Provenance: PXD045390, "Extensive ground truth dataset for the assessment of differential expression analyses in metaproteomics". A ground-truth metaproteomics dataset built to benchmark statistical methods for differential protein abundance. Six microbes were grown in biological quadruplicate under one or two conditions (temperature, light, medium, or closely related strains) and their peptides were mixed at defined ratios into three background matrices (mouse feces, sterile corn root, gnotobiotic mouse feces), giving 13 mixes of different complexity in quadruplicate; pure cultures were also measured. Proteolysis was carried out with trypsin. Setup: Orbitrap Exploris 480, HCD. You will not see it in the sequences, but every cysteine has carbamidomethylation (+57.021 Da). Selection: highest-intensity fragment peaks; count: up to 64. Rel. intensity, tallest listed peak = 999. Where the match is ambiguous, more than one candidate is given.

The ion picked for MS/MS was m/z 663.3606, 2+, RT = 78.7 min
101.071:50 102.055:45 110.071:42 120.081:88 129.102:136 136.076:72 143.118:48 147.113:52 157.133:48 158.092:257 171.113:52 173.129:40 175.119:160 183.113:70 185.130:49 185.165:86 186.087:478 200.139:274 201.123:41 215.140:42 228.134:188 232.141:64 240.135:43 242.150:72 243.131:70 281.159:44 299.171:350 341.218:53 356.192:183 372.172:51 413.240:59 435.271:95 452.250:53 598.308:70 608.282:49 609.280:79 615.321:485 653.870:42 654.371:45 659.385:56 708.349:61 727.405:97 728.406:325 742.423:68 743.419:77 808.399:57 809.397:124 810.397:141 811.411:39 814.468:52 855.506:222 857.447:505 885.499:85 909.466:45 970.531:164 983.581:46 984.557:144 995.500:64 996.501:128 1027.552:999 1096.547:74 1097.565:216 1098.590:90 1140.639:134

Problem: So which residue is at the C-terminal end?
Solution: Arginine (R).

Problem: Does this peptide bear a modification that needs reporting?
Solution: The answer is no.

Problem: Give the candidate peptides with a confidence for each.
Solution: NAIGIELPNQTR (99%)

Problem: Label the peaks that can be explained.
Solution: 1027.55 y9 | 857.45 y7 | 615.32 y5 | 186.09 b2 | 299.17 b3 | 728.41 y6 | 158.09 a2 | 356.19 b4 | 970.53 y8 | 175.12 y1 | 1140.64 y10 | 242.15 int(AIG) | 243.13 int(IE) | 413.24 int(IGIE) | 452.25 b5-NH3 | 171.11 int(IG) | 101.07 imm Q | 185.13 int(AI) | 143.12 int(IG-CO) | 157.13 int(AI-CO) | 102.06 imm E | 281.16 b3-H2O | 215.14 int(IE-CO)

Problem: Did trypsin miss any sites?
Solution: Missed cleavages: none.

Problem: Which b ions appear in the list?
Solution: b2, b3 and b4.

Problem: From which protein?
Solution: DNA translocase FtsK (RL4563, Q1MAJ1, Rhizobium johnstonii), residues 484 to 495; number of other genes with the same peptide: 17.